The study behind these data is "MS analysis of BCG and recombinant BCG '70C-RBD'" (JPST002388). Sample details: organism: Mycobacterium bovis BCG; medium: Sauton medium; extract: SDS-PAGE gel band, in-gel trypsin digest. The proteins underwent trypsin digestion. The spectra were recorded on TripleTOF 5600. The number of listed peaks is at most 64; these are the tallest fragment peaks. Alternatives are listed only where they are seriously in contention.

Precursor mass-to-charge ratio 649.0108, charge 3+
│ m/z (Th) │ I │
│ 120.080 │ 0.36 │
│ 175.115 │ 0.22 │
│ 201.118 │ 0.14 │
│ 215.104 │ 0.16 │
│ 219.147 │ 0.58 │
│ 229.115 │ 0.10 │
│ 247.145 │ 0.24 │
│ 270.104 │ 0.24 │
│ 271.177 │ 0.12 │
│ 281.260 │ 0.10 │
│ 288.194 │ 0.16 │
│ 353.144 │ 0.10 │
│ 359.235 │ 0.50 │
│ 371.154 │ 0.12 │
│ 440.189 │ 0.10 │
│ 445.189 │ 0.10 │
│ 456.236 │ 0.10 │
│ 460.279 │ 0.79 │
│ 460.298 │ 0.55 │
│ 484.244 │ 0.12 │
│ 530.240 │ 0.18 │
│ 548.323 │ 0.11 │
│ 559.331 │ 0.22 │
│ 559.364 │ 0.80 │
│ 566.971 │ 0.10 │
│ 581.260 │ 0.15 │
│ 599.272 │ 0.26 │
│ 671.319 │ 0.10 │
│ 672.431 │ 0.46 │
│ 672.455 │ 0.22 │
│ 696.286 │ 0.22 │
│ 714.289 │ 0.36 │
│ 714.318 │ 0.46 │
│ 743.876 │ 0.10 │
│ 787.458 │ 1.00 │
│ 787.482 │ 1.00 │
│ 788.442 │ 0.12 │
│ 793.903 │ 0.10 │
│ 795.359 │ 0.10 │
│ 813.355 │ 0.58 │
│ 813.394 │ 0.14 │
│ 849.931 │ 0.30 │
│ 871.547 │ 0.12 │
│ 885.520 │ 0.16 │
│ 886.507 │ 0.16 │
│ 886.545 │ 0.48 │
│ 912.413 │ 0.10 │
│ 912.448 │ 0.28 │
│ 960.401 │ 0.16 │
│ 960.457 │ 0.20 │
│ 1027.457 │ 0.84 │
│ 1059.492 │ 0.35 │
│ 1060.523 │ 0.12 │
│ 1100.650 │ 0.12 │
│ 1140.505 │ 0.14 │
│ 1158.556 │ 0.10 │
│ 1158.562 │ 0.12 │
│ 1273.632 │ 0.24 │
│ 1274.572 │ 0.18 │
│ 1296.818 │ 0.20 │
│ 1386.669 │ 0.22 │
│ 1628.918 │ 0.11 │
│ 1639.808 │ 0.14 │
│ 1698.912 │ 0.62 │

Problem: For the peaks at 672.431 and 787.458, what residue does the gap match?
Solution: Between the peaks lies a gap of 115.027, matching aspartate (D), for which the residue mass is 115.027.

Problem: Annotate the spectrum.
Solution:
175.115: y1 +R
288.194: y2 +L
359.235: y3 +A
460.279: y4 +T
559.364: y5 +V
672.431: y6 +I
787.458: y7 +D
886.545: y8 +V
1100.650: y10 +DV
1698.912: y16
849.931: y16^2
566.971: y16^3
247.145: b2 +FV
960.457: b9
1059.492: b10 +V
1158.562: b11 +V
1273.632: b12 +D
1386.669: b13 +I
271.177: y2-17
599.272: b6-18
1140.505: b11-18
1639.808: b16-18
219.147: a2
201.118: VT internal
215.104: DV internal
229.115: LD internal
270.104: PGD internal
371.154: PGDT internal
445.189: DTLD internal
484.244: PGDTL internal
120.080: F immonium

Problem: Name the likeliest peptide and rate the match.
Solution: FVPGDTLDDVVDIVTALR
Certainty: 99%
Next best: nothing close